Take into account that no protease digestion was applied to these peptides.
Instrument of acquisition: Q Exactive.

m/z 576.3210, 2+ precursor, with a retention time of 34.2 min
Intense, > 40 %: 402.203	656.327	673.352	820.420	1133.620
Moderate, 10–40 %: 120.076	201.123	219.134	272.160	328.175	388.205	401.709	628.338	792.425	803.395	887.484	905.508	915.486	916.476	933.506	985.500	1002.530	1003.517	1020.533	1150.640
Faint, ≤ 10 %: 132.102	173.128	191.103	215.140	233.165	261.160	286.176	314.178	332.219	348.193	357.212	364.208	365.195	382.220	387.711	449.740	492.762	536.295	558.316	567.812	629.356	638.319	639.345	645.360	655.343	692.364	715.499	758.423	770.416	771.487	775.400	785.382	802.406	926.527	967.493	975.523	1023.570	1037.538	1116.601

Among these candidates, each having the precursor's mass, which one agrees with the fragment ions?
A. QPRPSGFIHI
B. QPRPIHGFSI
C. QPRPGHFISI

C (QPRPGHFISI).

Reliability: 0.99
Fragment matches:
y1 +I	132.10
y2 +S	219.13
y3 +I	332.22
y7	770.42
y8 +R	926.53
y9 +P	1023.57
b3 +QPR	382.22
b5 +PG	536.30
b6 +H	673.35
b7 +F	820.42
b8 +I	933.51
b9 +S	1020.53
y2-H2O	201.12
b3-H2O	364.21
b3-NH3	365.20
b6-H2O	655.34
b6-NH3	656.33
b6-H2O^2+	328.18
b7-H2O	802.41
b7-NH3	803.40
b7-H2O^2+	401.71
b7-NH3^2+	402.20
b8-H2O	915.49
b8-NH3	916.48
b9-H2O	1002.53
b9-NH3	1003.52
a6	645.36
a7	792.43
a8	905.51
precursor-NH3^2+	567.81
FI-CO internal	233.17
FI internal	261.16
FIS internal	348.19
PRPGHF internal	692.36